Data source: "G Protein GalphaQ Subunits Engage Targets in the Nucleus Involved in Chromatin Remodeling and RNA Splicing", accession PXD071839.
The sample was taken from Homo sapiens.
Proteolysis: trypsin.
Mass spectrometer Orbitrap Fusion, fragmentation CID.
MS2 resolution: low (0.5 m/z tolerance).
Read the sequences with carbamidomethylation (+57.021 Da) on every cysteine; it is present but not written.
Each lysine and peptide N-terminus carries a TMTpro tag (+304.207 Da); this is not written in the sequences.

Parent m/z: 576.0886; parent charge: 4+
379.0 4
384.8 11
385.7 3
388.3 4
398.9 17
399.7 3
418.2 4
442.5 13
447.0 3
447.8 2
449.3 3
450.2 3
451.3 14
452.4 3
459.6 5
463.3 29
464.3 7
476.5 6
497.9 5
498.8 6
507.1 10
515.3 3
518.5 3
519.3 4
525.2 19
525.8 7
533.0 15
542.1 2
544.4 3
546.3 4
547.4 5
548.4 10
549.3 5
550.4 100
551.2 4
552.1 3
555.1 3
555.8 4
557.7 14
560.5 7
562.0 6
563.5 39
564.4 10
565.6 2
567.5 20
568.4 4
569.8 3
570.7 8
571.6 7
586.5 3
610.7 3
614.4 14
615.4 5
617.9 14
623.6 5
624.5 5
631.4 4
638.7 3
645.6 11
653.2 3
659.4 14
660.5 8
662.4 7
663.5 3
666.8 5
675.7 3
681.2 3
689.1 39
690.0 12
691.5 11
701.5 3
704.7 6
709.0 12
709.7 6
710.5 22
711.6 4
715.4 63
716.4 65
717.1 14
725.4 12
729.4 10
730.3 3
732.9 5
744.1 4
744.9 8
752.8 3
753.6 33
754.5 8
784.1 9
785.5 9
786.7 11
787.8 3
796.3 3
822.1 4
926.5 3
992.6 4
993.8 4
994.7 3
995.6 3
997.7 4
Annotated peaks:
451.3	y1 +K
614.4	y2 +Y
729.4	y3 +D
645.6	y5 2+ +QK
689.1	y6 2+ +S
753.6	y7 2+ +E
546.3	b2 +LQ
659.4	b3 +L
398.9	b4 2+ +H
463.3	b5 2+ +E
507.1	b6 2+ +S
525.2	b8 3+ +QK
563.5	b9 3+ +D
617.9	b10 3+ +Y
452.4	y1 13C
615.4	y2 13C
660.5	b3 13C
730.3	y3 13C
Leading candidate: LQLHESQKDYK
Chance of being right: 99%
Next best: nothing close
Formula: C85[13C]21H172N20[15N]6O29
Error: -2.5 ppm
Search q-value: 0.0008
Residues whose order the peaks leave open: L1-Q2, Q7-K8